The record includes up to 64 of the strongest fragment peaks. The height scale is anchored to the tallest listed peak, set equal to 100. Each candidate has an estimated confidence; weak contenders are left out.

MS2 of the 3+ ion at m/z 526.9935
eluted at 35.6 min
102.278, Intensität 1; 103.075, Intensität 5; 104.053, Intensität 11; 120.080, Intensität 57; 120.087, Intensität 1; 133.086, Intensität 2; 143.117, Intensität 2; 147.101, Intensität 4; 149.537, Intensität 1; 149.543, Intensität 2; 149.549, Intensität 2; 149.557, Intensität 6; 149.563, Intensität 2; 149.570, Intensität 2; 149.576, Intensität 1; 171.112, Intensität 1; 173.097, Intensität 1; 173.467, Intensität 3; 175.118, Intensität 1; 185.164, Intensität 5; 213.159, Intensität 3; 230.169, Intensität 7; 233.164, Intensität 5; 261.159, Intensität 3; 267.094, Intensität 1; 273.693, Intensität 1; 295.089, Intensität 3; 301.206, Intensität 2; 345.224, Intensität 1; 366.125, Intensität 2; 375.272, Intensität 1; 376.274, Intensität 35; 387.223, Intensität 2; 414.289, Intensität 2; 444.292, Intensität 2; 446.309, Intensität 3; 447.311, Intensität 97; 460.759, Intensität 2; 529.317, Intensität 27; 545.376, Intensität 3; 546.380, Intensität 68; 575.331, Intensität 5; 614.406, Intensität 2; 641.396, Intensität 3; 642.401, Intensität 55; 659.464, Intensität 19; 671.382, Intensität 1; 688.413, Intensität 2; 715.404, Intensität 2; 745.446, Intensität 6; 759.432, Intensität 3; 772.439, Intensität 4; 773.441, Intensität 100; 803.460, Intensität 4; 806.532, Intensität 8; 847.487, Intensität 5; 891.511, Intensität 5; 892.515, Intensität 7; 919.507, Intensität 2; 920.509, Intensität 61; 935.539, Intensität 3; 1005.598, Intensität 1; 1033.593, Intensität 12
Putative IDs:
1. [TMT6plex]-ALDLMFLVAK[TMT6plex] (confidence 99%)
Calculated mass: 1577.9621 Da; Backbone bonds with an ion: 9 of 9; Source protein: Importin N-terminal domain-containing protein (CTHT_0036850, G0S7M4); Position in protein: 598-607; Observed mass: 1577.959 Da
Peaks accounted for:
- 376.274: y1
- 447.311: y2
- 546.380: y3
- 273.693: y3^2
- 659.464: y4
- 806.532: y5
- 301.206: b1
- 414.289: b2
- 529.317: b3
- 642.401: b4
- 773.441: b5
- 920.509: b6
- 1033.593: b7
- 614.406: a4
- 745.446: a5
- 892.515: a6
- 1005.598: a7
- 143.117: int(VA-CO)
- 171.112: int(VA)
- 185.164: int(LV-CO)
- 213.159: int(LV)
- 233.164: int(FL-CO)
- 261.159: int(FL)
- 104.053: M immonium
- 120.080: F immonium
- 230.169: cleaved tag

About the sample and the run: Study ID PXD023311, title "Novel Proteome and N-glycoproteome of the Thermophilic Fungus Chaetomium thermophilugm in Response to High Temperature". Origin (species): Thermochaetoides thermophila. The sample: strain: CGMCC 3.17990; material: mycelium; medium: CCM medium; time: 3 days growth; temperature: 30, 50 and 55 °C mixed in one TMT set; fraction: 8. Digestion: trypsin. MS instrument: Q Exactive Plus | fragmentation: HCD.